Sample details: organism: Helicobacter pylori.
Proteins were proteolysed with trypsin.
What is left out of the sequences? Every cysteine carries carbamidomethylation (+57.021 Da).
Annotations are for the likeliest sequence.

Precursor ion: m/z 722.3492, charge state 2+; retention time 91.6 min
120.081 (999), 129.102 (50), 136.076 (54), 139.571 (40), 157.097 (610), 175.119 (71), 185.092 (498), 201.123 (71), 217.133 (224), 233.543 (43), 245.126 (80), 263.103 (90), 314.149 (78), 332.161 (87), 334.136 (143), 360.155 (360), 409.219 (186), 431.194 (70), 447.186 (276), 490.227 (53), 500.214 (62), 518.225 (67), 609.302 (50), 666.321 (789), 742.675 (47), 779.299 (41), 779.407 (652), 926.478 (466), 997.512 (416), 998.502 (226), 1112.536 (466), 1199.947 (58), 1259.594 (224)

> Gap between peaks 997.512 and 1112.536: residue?
It works out to 115.024, which fits aspartate (D) (residue mass 115.027).

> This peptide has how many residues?
Residues: 13.

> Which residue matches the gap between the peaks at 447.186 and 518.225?
The step is 71.039; alanine (A) has residue mass 71.037 and matches it.

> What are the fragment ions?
[(175.119, "y1"), (409.219, "y3"), (609.302, "y5"), (666.321, "y6"), (779.407, "y7"), (926.478, "y8"), (997.512, "y9"), (1112.536, "y10"), (1259.594, "y11"), (185.092, "b2"), (332.161, "b3"), (447.186, "b4"), (518.225, "b5"), (245.126, "y2-NH3"), (314.149, "b3-H2O"), (500.214, "b5-H2O"), (157.097, "a2"), (490.227, "a5"), (263.103, "FD internal"), (334.136, "FDA internal"), (360.155, "PFD internal"), (431.194, "PFDA internal"), (120.081, "immonium F"), (998.502, "y9 iso1")]

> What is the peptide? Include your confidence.
SPFDAFLGAEFSR, 0.99